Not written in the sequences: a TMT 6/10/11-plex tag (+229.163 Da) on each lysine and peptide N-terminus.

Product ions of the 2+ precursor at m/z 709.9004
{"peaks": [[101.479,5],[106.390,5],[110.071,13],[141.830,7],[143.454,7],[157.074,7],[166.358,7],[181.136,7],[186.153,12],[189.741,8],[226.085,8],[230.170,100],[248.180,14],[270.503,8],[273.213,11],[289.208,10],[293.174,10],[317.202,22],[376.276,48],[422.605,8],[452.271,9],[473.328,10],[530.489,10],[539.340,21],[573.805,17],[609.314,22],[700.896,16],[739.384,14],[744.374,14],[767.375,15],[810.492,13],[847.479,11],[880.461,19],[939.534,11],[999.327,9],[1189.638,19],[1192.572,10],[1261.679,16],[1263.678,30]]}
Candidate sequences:
#1 SYEGTLYK, probability 99%
Chemical formula: C60[13C]8H105N11[15N]2O19
Cleavages seen: 6 of 7
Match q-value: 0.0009
Protein match: SET binding factor 1 (SBF1, A0A8C0RK47)
Location: 1796-1803
Organism: Canis lupus
Observed mass: 1417.786 Da
Residues whose order the peaks leave open: G4-T5
Fragment assignments: 230.170: tag ion | 376.276: y1 | 317.202: b1 | 539.340: y2 | 880.461: b6 | 700.896: prec-H2O++ | 767.375: b5 | 739.384: a5 | 810.492: y5 | 939.534: y6 | 289.208: a1 | 452.271: a2

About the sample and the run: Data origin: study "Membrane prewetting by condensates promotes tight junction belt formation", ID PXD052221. The sample material stems from Canis lupus familiaris. Sample conditions: strain: MDCK-II. The protease here was trypsin. Acquired on Orbitrap Fusion Lumos.